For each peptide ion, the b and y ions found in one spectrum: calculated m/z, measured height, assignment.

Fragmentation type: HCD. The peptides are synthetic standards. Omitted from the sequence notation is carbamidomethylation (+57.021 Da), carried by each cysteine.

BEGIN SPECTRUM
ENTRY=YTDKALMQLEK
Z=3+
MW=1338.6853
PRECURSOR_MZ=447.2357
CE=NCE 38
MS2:
(147.113 100) [y1] (259.153 9) [y4²⁺] (265.118 13) [b2] (276.155 56) [y2] (380.145 3) [b3] (389.239 68) [y3] (480.781 13) [y8²⁺] (508.240 9) [b4] (517.298 39) [y4] (538.294 4) [y9²⁺]
(579.277 29) [b5] (588.818 3) [y10²⁺] (648.339 62) [y5] (692.361 16) [b6] (761.423 50) [y6] (823.402 7) [b7] (832.460 74) [y7] (960.555 11) [y8]
END SPECTRUM

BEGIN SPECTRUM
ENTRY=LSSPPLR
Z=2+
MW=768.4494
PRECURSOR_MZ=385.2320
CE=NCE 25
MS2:
(175.119 8) [y1] (201.123 25) [b2] (241.658 43) [y4²⁺] (285.174 13) [y5²⁺] (288.203 5) [y2] (385.256 84) [y3] (482.309 63) [y4] (569.341 100) [y5] (656.373 82) [y6]
END SPECTRUM

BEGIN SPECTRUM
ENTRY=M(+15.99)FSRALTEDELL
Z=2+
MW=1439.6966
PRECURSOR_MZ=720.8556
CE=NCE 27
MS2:
(132.102 9) [y1] (245.186 36) [y2] (295.111 7) [b2] (361.686 2) [b6²⁺] (374.229 1) [y3] (412.210 5) [b7²⁺] (476.731 8) [b8²⁺] (534.245 69) [b9²⁺] (538.244 4) [b4] (598.766 65) [b10²⁺]
(609.281 5) [b5] (655.308 5) [b11²⁺] (719.346 2) [y6] (722.365 34) [b6] (823.413 19) [b7] (952.456 22) [b8] (1067.483 26) [b9] (1146.600 3) [y10] (1196.525 100) [b10] (1309.609 8) [b11]
END SPECTRUM

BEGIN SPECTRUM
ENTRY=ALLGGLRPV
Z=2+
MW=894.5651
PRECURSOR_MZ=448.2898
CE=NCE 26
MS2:
(185.128 77) [b2] (215.139 8) [y2] (298.213 9) [b3] (355.234 2) [b4] (356.229 37) [y7²⁺] (371.240 6) [y3] (412.771 2) [y8²⁺] (484.324 4) [y4] (541.346 22) [y5] (598.367 100) [y6]
(681.441 3) [b7] (711.451 63) [y7]
END SPECTRUM

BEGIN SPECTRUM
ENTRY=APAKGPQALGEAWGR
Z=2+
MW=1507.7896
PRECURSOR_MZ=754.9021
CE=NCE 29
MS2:
(169.097 30) [b2] (175.119 24) [y1] (240.134 28) [b3] (368.229 27) [b4] (418.220 6) [y3] (425.251 18) [b5] (489.257 13) [y4] (494.254 6) [y9²⁺] (635.339 48) [y12²⁺] (670.857 10) [y13²⁺]
(675.321 22) [y6] (719.383 33) [y14²⁺] (788.405 14) [y7] (859.442 17) [y8] (987.501 8) [y9] (1084.553 49) [y10] (1141.575 100) [y11] (1269.670 9) [y12] (1340.707 11) [y13]
END SPECTRUM

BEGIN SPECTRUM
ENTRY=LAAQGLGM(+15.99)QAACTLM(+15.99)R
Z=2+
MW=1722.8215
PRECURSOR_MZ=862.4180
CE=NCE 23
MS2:
(175.119 13) [y1] (185.128 11) [b2] (256.166 8) [b3] (322.154 16) [y2] (384.224 22) [b4] (435.238 12) [y3] (441.246 17) [b5] (536.286 26) [y4] (554.330 30) [b6] (557.246 1) [y9²⁺]
(585.757 2) [y10²⁺] (611.351 6) [b7] (642.299 4) [y11²⁺] (670.810 22) [y12²⁺] (696.317 44) [y5] (734.839 66) [y13²⁺] (758.387 14) [b8] (767.354 50) [y6] (770.357 100) [y14²⁺] (805.876 13) [y15²⁺]
(838.391 37) [y7] (886.445 14) [b9] (957.482 23) [b10] (966.450 30) [y8] (1028.519 19) [b11] (1113.485 19) [y9] (1170.506 100) [y10] (1188.550 11) [b12] (1283.590 17) [y11] (1289.598 4) [b13]
(1340.612 61) [y12] (1402.682 6) [b14] (1468.671 4) [y13] (1539.708 2) [y14] (1549.717 7) [b15]
END SPECTRUM